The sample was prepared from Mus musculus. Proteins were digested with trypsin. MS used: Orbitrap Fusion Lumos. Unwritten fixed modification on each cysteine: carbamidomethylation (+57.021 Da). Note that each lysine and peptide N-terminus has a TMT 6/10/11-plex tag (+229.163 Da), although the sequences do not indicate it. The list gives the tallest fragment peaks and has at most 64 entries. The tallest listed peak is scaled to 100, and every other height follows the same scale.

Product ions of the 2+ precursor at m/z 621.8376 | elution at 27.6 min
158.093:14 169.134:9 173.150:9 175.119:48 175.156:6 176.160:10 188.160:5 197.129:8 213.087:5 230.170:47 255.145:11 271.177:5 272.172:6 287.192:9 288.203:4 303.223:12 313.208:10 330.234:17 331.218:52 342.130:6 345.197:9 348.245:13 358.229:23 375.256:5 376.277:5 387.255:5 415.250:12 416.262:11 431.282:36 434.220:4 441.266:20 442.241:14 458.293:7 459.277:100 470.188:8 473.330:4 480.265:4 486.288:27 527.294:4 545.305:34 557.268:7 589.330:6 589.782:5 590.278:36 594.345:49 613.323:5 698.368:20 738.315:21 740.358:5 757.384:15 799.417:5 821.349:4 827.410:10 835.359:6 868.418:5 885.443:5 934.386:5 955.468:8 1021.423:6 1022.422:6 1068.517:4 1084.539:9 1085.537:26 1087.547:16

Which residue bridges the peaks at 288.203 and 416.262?
The peaks are 128.059 apart, matching glutamine (Q) with residue mass 128.059.

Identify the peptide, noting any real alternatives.
QQPDEQLR
Estimated probability: 99%

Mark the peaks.
mz,ion
158.093,y1-NH3
175.119,y1
230.170,cleaved tag
271.177,y2-NH3
288.203,y2
330.234,a1
342.130,PDE internal
358.229,b1
416.262,y3
434.220,y7-H2O^2
458.293,a2
470.188,QPDE internal
486.288,b2
527.294,y4-H2O
545.305,y4
613.323,precursor-NH3^2
698.368,b4
740.358,y6-NH3
757.384,y6
799.417,a5
827.410,b5
868.418,y7-NH3
885.443,y7
955.468,b6

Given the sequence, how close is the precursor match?
We calculate m/z 621.8356, so the error is +3.2 ppm.

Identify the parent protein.
Heterogeneous nuclear ribonucleoprotein L (Hnrnpl, Q8R081), residues 20 to 27.

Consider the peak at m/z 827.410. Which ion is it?
The m/z 827.410 peak is b5, meaning the first 5 residues (QQPDE), charge 1+.

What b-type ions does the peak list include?
b1, b2, b4, b5 and b6.